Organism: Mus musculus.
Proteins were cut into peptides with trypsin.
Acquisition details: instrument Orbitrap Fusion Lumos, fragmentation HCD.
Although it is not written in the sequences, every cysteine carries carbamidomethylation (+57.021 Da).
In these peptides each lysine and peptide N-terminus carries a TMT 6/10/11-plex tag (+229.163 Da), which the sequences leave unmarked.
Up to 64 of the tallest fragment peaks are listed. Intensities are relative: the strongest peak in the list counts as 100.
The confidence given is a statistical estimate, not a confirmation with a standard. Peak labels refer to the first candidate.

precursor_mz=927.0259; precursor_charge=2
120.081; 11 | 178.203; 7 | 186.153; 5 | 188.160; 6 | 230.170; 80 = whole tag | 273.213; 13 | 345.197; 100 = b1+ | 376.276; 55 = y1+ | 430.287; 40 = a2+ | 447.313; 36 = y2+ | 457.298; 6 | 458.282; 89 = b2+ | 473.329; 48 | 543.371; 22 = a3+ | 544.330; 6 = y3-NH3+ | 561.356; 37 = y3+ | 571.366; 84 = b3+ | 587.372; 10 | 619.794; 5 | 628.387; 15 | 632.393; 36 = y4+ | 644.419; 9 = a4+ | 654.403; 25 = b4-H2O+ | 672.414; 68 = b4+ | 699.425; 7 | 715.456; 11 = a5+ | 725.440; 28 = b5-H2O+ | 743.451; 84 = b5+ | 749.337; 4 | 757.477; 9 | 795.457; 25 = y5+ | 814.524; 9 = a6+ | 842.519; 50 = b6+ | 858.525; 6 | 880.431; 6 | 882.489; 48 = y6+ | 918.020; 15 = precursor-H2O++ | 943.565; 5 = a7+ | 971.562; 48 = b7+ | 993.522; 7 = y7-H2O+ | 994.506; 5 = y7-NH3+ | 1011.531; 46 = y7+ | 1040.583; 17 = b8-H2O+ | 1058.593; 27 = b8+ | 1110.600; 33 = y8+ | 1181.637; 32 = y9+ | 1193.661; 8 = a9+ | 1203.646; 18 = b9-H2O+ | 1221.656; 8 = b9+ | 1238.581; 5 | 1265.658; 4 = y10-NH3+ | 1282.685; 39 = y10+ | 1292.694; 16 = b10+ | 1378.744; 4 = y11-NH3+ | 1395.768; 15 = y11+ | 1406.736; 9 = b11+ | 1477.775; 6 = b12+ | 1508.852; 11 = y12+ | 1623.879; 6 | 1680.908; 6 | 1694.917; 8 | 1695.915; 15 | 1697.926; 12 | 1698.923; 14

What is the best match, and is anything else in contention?
DLLTAVESYANAK (99%)